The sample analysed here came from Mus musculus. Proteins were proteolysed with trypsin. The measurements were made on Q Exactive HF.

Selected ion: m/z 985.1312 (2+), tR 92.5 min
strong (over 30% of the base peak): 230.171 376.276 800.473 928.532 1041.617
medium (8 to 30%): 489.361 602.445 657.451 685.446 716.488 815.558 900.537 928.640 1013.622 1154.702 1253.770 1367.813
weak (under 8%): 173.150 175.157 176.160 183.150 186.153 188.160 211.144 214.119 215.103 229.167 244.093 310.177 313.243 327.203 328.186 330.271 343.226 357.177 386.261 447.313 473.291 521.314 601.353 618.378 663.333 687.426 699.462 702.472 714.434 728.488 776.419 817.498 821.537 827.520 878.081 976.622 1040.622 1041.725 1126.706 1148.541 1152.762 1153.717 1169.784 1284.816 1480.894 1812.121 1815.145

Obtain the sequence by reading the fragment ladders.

With m/z 985.1312 and charge 2+, the precursor has a neutral mass of 1968.248 Da.

y ladder, starting at 19.018 for water plus a proton, read from the C-terminus:
y1 376.276: +357.258 = K(+229.16)
y2 489.361: +113.085 = L/I
y3 602.445: +113.084 = L/I
y4 716.488: +114.043 = N
y5 815.558: +99.070 = V
y6 928.640: +113.082 = L/I
y7 1041.725: +113.085 = L/I
y8 1169.784: +128.059 = Q
y9 1284.816: +115.032 = D
What is left from the last y ion to MH+: 684.44 = a gap, left open

b-ion series, N-terminus onward, starting at 1.007 (a proton):
b2 215.103: +214.096 = maybe D + V; order not shown
b3 328.186: +113.083 = L/I
b4 685.446: +357.260 = K(+229.16)
b5 800.473: +115.027 = D
b6 928.532: +128.059 = Q
b7 1041.617: +113.085 = L/I
b8 1154.702: +113.085 = L/I
b9 1253.770: +99.068 = V
b10 1367.813: +114.043 = N
b11 1480.894: +113.081 = L/I
MH+ minus water minus the last b ion: 470.35 = maybe K(+229.16) + L/I; order not shown

Partial sequence: [214.096]LK(+229.16)DQLLVNLLK(+229.16). I and L are not distinguished.

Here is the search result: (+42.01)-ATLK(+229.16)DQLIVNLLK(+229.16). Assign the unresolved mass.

- (+42.01)-AT: calculated 214.095, observed 214.096
The peptide's calculated mass is 1968.239 Da.

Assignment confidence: 0.99
Marked peaks:
mz,ion
214.12,internal-VN
215.10,b2
230.17,cleaved tag
244.09,internal-DQ
310.18,b3-H2O
327.20,internal-IVN
328.19,b3
357.18,internal-DQL
376.28,y1
473.29,internal-K(+229.16)D
489.36,y2
521.31,b7^2+
601.35,internal-K(+229.16)DQ
602.45,y3
618.38,b9-H2O^2+
657.45,a4
685.45,b4
687.43,internal-TLK(+229.16)D
699.46,y4-NH3
714.43,internal-LK(+229.16)DQ
716.49,y4
800.47,b5
815.56,y5
821.54,y10^2+
878.08,y11^2+
900.54,a6
928.53,b6
928.64,y6
976.62,parent-NH3^2+
1013.62,a7
1041.62,b7
1041.73,y7
1126.71,a8
1152.76,y8-NH3
1154.70,b8
1169.78,y8
1253.77,b9
1284.82,y9
1367.81,b10
1480.89,b11